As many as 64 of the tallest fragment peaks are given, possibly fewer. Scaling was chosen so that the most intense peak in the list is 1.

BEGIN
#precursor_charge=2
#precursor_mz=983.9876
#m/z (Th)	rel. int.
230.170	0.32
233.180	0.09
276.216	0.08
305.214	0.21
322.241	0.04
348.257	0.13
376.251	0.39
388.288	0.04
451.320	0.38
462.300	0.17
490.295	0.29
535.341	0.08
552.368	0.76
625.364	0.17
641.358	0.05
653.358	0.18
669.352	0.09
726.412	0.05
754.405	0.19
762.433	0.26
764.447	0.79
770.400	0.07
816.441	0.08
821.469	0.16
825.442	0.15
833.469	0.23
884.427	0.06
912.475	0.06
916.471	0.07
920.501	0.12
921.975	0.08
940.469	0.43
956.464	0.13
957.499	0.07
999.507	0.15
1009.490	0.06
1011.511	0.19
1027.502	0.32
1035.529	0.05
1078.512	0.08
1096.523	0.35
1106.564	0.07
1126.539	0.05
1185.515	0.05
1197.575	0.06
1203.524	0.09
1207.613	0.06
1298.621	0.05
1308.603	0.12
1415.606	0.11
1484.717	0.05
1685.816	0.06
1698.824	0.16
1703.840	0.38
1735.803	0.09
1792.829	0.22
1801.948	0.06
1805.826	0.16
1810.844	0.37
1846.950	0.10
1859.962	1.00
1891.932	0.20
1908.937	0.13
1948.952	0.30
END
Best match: unknown
Observed mass: 1965.961 Da

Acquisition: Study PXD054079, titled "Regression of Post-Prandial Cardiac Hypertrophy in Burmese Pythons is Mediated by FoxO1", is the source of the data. In terms of species, the sample is from Python bivittatus. The sample: material: heart ventricle tissue; mixed: pooled feeding timepoints (TMT multiplex). Enzyme used for proteolysis: trypsin. MS used: Q Exactive HF-X. Fragments with a clear isotope pattern were recalculated as singly charged ions.